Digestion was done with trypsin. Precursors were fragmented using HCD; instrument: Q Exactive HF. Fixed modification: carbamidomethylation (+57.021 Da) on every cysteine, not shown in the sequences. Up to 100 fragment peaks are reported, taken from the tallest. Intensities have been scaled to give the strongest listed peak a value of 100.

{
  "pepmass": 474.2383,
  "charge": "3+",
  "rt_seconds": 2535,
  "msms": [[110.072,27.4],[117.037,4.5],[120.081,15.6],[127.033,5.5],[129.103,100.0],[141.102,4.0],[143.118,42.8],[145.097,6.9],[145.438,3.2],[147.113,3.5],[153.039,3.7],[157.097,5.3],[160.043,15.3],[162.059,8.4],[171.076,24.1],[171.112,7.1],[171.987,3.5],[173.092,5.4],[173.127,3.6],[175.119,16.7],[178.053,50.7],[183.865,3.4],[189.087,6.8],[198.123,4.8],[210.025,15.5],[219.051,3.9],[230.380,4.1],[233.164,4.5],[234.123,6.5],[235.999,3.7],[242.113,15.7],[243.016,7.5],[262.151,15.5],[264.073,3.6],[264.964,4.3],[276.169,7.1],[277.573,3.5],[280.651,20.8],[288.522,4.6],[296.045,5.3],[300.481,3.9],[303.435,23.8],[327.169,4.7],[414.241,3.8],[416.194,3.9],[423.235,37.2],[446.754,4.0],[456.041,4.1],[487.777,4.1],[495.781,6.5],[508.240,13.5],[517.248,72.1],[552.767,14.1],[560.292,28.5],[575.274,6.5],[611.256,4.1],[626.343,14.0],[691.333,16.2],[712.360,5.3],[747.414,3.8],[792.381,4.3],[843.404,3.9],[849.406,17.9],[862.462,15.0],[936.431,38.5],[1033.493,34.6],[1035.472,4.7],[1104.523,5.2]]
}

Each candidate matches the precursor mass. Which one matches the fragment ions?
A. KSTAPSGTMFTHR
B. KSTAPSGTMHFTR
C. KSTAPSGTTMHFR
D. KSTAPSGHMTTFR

KSTAPSGTMHFTR, candidate B. The counts of b and y ions that match are 11 for A, 13 for B, 9 for C and 9 for D.

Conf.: firm
Labelled peaks: 175.119 y1; 276.169 y2; 423.235 y3; 560.292 y4; 280.651 y4^2+; 691.333 y5; 792.381 y6; 849.406 y7; 936.431 y8; 1033.493 y9; 517.248 y9^2+; 1104.523 y10; 552.767 y10^2+; 416.194 y7-18^2+; 508.240 y9-18^2+; 198.123 b2-18; 712.360 b8-18; 843.404 b9-18; 145.097 internal TA-28; 171.076 internal ST-18; 173.092 internal TA; 189.087 internal ST; 242.113 internal PSG; 110.072 imm. H; 120.081 imm. F